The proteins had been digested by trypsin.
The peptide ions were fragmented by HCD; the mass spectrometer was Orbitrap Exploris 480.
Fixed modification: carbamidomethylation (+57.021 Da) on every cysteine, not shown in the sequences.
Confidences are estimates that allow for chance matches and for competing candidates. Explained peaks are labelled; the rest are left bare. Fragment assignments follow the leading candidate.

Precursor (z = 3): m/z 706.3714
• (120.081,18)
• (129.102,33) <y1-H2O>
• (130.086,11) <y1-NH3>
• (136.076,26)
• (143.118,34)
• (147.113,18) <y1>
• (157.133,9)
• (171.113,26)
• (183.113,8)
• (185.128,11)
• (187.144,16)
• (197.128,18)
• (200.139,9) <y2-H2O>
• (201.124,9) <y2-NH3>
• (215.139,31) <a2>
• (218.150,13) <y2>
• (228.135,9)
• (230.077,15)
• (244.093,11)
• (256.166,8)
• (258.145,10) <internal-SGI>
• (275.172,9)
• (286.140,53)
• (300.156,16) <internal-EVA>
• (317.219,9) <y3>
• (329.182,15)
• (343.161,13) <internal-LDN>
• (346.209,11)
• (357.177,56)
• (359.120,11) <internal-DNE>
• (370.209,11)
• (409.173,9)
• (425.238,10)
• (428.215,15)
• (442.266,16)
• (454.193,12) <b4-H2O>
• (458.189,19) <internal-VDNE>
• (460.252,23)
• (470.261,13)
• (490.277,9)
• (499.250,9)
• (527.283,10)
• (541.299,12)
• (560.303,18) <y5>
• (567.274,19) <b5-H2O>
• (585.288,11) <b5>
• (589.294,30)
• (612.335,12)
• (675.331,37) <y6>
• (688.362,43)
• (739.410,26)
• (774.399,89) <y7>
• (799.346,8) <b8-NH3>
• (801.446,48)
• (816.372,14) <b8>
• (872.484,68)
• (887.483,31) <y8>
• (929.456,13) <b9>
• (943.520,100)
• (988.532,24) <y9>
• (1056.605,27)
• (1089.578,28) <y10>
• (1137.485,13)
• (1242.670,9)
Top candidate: ELDNLSSGIVTTIVDNEVAK
P(correct): 0.99
Modified residues: none | Matched intensity: 37% | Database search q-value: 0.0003